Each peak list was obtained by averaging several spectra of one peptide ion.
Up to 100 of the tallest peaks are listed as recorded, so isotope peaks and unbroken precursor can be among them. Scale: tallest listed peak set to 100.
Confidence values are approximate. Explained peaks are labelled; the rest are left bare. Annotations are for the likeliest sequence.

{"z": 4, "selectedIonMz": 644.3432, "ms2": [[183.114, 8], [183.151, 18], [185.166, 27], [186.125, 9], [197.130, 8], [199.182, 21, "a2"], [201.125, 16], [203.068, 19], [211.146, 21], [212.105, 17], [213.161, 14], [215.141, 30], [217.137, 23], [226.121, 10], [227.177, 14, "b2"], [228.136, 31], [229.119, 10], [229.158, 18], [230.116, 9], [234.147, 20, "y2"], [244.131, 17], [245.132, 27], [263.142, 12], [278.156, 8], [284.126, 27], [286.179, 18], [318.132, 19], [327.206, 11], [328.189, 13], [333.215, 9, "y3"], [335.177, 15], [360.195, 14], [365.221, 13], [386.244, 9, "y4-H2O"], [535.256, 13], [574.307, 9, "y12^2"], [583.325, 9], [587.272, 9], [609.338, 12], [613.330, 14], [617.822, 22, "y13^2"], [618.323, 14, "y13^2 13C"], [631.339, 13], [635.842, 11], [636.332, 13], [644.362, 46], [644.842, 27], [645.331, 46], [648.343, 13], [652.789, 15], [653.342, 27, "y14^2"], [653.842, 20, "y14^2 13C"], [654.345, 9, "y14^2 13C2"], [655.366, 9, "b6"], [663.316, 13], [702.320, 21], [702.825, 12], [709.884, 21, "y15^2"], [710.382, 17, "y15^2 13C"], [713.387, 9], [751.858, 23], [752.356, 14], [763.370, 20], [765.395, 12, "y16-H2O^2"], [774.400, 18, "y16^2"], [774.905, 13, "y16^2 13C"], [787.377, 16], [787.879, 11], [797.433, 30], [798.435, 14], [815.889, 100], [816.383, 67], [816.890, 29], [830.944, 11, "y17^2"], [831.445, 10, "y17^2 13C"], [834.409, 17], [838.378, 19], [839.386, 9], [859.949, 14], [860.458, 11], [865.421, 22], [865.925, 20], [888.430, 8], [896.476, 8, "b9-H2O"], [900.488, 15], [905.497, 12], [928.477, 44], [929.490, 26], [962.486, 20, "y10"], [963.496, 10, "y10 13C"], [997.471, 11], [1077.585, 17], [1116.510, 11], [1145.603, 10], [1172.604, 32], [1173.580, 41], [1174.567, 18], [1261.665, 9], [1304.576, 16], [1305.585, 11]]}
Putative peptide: ILEEAVSTALELASGKSDGAEVAVSK
Match probability: 0.90
PTMs: none
Theoretical neutral mass: 2573.3436 Da
Cleavages seen: 11 of 25
From protein: Metalloprotease PmbA (pmbA, P0AFK0)
Organism: Escherichia coli
Residues the ladder does not order: E3-V6, S7-A9, G15-K16, S17-A23, S25-K26

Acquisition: Species: Escherichia coli. Acquired with HCD fragmentation.